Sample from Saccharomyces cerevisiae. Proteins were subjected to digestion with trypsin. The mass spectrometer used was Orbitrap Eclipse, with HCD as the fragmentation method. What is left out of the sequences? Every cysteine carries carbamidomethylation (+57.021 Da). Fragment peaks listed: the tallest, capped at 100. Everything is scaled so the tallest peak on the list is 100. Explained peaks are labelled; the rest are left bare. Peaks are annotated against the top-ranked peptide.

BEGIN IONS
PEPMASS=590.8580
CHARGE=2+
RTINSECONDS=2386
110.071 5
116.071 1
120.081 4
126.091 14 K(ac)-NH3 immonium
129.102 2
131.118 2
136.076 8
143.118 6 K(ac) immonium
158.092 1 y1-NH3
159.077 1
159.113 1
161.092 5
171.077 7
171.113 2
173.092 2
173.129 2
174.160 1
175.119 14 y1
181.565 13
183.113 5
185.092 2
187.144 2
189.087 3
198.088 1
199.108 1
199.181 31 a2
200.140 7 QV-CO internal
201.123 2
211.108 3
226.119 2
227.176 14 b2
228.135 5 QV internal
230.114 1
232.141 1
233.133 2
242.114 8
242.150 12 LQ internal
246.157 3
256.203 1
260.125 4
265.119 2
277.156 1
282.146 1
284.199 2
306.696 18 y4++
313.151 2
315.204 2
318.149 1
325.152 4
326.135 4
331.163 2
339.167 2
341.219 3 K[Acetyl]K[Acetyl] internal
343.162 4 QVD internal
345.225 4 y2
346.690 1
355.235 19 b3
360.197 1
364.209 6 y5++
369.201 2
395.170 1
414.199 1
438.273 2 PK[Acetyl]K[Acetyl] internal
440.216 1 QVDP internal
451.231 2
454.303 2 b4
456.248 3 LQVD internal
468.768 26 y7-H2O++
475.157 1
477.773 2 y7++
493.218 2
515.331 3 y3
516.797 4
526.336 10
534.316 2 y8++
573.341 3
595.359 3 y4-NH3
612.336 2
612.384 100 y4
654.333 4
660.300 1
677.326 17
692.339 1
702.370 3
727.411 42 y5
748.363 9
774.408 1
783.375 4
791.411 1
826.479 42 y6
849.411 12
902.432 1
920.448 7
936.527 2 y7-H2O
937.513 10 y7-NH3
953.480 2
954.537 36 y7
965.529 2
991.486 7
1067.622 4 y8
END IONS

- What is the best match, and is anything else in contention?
  ILQVDPK[Acetyl]K[Acetyl]R [0.90]

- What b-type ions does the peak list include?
  b2, b3 and b4.

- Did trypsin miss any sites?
  Missed cleavages: none.

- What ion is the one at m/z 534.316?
  The ion y8++ accounts for m/z 534.316: the last 8 residues (LQVDPKKR), charge 2+.